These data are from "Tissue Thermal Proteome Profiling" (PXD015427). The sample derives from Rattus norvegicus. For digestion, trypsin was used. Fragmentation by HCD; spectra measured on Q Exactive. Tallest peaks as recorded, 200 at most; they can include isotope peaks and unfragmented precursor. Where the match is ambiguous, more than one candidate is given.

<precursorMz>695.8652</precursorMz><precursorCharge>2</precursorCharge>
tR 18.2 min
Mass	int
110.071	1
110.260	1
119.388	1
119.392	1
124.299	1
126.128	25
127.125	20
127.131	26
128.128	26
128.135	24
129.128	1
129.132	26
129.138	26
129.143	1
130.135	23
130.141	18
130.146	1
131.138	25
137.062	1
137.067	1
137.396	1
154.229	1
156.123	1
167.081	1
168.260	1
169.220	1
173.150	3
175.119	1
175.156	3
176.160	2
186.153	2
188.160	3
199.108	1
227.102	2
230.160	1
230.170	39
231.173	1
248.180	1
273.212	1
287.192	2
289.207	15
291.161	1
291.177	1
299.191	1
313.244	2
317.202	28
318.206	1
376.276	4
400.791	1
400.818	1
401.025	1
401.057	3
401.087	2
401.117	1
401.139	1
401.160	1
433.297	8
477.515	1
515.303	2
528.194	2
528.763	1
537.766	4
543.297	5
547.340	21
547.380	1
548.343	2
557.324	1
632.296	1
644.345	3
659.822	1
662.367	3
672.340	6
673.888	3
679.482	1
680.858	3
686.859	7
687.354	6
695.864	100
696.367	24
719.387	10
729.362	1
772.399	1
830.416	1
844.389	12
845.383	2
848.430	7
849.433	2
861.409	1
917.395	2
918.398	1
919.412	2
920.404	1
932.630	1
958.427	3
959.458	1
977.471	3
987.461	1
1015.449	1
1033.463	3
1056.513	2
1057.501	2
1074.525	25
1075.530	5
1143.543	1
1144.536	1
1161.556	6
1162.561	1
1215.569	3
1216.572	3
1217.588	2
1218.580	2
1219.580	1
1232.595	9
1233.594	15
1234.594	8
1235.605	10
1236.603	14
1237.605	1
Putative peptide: [TMT6plex]-SPEEGDNGK[TMT6plex] (confidence 99%)
Molecular formula: C52[13C]8H97N13[15N]2O22 | Calculated mass: 1389.7142 Da | Matched intensity: 81% | Backbone bonds with an ion: 8 of 8 | Protein: Rho-GAP domain-containing protein (Arhgap30, A6JFZ1) | Position in protein: 829-837 | Taxon: Rattus norvegicus | Precursor neutral mass: 1389.716 Da
Ion assignments: 695.864 is p++ | 230.170 is cleaved tag | 317.202 is b1+ | 128.128 is tag reporter | 129.138 is tag reporter | 127.131 is tag reporter | 129.132 is tag reporter | 1074.525 is y8+ | 126.128 is tag reporter | 131.138 is tag reporter | 128.135 is tag reporter | 696.367 is p++ isotope | 130.135 is tag reporter | 547.340 is y3+ | 127.125 is tag reporter | 130.141 is tag reporter | 289.207 is a1+ | 844.389 is b6+ | 719.387 is y5+ | 433.297 is y2+ | 848.430 is y6+ | 686.859 is p-H2O++ | 672.340 is b4+ | 543.297 is b3+ | 1075.530 is y8+ isotope | 376.276 is y1+ | 537.766 is y8++ | 662.367 is y4+ | 977.471 is y7+ | 958.427 is b7+ | 644.345 is a4+ | 849.433 is y6+ isotope | 227.102 is int. PE | 515.303 is a3+ | 1057.501 is y8-NH3+ | 528.194 is int. PEEGD | 1056.513 is y8-H2O+ | 548.343 is y3+ isotope | 231.173 is cleaved tag isotope | 199.108 is int. PE-CO | 830.416 is y6-H2O+ | 959.458 is y7-H2O+ | 318.206 is b1+ isotope | 729.362 is b5+ | 528.763 is y8-H2O++ | 129.143 is tag reporter | 1015.449 is b8+ | 130.146 is tag reporter | 987.461 is a8+ | 129.128 is tag reporter